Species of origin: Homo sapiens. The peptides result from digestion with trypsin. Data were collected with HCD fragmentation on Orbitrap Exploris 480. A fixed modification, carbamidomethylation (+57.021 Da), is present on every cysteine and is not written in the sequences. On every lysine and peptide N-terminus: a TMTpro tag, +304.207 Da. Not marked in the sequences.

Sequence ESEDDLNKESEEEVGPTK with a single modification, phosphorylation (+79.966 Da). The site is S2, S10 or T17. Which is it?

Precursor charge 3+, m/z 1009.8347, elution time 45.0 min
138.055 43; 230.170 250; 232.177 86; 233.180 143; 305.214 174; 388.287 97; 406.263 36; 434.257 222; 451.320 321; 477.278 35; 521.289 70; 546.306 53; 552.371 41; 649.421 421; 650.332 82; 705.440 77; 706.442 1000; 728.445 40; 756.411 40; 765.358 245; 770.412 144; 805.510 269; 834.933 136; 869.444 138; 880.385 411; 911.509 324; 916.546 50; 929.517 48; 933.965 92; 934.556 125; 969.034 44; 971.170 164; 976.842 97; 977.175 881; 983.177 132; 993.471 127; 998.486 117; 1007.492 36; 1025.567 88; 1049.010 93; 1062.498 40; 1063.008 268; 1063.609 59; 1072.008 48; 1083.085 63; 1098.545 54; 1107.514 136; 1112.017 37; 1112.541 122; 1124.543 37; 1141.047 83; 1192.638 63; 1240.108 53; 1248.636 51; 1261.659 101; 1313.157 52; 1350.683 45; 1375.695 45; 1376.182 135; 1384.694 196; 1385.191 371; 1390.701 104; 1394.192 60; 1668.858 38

Take y3 at 649.421, y4 at 706.442 and y5 at 805.510: this evidence fits S10 and not T17. What is seen for b4 at 765.358, b8(2+) at 770.412 and b5 at 880.385 fits S10 and does not fit S2. Assigned site S10: ESEDDLNKES(ph)EEEVGPTK.

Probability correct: 0.99
Marked peaks: 305.214 = cleaved tag | 406.263 = a1 | 434.257 = b1 | 451.320 = y1 | 521.289 = b2 | 552.371 = y2 | 649.421 = y3 | 650.332 = b3 | 706.442 = y4 | 765.358 = b4 | 770.412 = b8(2+) | 805.510 = y5 | 834.933 = b9(2+) | 869.444 = b10-H3PO4(2+) | 880.385 = b5 | 916.546 = y6-H2O | 933.965 = b11-H3PO4(2+) | 934.556 = y6 | 969.034 = y12-H3PO4(2+) | 977.175 = p-H3PO4(3+) | 993.471 = b6 | 998.486 = b12-H3PO4(2+) | 1025.567 = y13-H3PO4(2+) | 1063.008 = b13-H3PO4(2+) | 1083.085 = y14-H3PO4(2+) | 1107.514 = b7 | 1112.541 = b14-H3PO4(2+) | 1141.047 = b15-H3PO4(2+) | 1192.638 = y8 | 1240.108 = b17-H3PO4(2+) | 1248.636 = y17-H3PO4(2+) | 1261.659 = y9-H3PO4 | 1390.701 = y10-H3PO4 | 1668.858 = b9